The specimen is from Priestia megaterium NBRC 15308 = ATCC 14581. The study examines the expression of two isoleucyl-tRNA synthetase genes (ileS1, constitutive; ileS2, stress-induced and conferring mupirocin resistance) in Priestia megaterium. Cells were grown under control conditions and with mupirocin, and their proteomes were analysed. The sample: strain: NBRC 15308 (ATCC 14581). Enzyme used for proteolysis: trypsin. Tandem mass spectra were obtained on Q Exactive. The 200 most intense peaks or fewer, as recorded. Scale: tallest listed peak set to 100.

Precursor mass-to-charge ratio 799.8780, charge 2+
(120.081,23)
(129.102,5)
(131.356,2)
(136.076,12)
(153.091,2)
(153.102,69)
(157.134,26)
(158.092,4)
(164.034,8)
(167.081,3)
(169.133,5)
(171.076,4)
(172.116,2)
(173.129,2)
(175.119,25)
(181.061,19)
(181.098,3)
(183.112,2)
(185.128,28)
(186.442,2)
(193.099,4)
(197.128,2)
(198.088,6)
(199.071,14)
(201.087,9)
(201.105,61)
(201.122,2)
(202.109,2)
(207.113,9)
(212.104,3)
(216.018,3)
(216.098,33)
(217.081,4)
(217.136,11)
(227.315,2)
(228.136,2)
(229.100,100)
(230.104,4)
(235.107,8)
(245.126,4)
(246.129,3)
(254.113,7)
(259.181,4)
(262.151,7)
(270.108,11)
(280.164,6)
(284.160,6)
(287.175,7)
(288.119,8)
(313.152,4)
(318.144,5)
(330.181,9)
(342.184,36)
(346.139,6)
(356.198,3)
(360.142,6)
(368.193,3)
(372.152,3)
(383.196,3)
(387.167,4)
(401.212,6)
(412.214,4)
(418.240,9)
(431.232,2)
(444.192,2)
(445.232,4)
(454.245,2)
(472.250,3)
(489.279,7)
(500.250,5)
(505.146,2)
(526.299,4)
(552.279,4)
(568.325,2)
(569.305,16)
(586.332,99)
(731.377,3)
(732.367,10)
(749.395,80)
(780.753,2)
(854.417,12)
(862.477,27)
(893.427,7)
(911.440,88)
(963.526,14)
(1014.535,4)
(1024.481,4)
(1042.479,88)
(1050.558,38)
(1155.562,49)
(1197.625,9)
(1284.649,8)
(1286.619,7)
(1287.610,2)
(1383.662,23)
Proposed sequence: SQPMIMGCYGIGVSR
Reliability: confident, 99%
PTMs: none
Chemical formula: C67H111N19O20S3
Theoretical neutral mass: 1597.7415 Da
Precursor mass error: -0.0 ppm
Explained intensity: 33%
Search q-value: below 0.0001
Neutral mass: 1597.741 Da
Residues the ladder does not order: S1-Q2, C8-I11, G12-V13
Peak annotations: y1 at 175.119; y2 at 262.151; y4 at 418.240; y8 at 854.417; y9 at 911.440; y10 at 1042.479; y11 at 1155.562; y13 at 1383.662; b2 at 216.098; b3 at 313.152; b4 at 444.192; y1-NH3 at 158.092; y2-NH3 at 245.126; y4-NH3 at 401.212; y9-H2O at 893.427; y10-H2O at 1024.481; b2-H2O at 198.088; b2-NH3 at 199.071; int(GIG) at 228.136; int(PMI) at 342.184; imm. Y at 136.076
Likely also present: LAESFSTLYPSLNR, charge 2, m/z 799.41; its peaks: b2 at 185.128; y4 at 489.279; y5 at 586.332; y6 at 749.395; y7 at 862.477; y8 at 963.526; y9 at 1050.558; y10 at 1197.625; y11 at 1284.649